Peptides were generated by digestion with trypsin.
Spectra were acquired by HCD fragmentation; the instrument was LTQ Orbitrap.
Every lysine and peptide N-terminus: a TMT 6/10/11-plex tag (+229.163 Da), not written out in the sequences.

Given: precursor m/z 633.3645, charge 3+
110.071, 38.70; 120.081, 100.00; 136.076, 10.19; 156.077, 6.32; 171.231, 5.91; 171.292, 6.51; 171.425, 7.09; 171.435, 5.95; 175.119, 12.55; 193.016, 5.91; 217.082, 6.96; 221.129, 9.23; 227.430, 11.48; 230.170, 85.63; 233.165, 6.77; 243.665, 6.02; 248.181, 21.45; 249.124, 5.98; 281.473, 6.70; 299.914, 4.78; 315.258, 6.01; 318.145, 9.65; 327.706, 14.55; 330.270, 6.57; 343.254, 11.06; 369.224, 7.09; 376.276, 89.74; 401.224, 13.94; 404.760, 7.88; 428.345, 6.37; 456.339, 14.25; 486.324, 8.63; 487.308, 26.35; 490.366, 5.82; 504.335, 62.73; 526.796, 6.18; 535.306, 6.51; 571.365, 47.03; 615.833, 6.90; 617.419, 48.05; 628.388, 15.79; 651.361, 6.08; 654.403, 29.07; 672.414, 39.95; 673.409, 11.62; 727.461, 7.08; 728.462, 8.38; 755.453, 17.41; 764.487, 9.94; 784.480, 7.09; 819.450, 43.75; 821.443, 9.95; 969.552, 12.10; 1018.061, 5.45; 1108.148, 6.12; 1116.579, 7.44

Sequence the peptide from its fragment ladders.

Neutral precursor mass: 1897.072 Da, from m/z 633.3645 at charge 3+.

y series, C-terminal end first, starting from the mass of water plus a proton (19.018):
y1 376.276: +357.258 = K(+229.16)
y2 504.335: +128.059 = Q
y3 617.419: +113.084 = L/I
y4 764.487: +147.068 = F
Spacing between the final y ion and MH+: 1133.59 = residues left unassigned

b-ion series, N-terminus onward, starting at 1.007 (a proton):
b1 343.254: +342.247 = L/I with the terminal +229.16
b2 456.339: +113.085 = L/I
b3 571.365: +115.026 = D
b4 672.414: +101.049 = T
b5 819.450: +147.036 = M(+15.99)

The complement of y 764.487 lies 315.15 from b 819.450: residues left unassigned

From these steps alone: LLDTM(ox){315.15}FLQK. L = Leu or Ile.

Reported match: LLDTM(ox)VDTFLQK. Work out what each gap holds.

- VDT: calculated 315.143, observed 315.15
The peptide's calculated mass is 1897.064 Da.

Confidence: 99%
Assignments: {"imm. F": 120.081, "y1": 376.276, "intact tag": 230.170, "y2": 504.335, "y3": 617.419, "b3": 571.365, "b5": 819.450, "b4": 672.414, "b4-18": 654.403, "y2-17": 487.308, "b5-64": 755.453, "b2": 456.339, "b7-64": 969.552, "b1": 343.254, "y4": 764.487, "int. TF-28": 221.129, "y2-18": 486.324, "b8-18": 1116.579, "int. DT": 217.082, "a2": 428.345, "a1": 315.258, "int. TF": 249.124}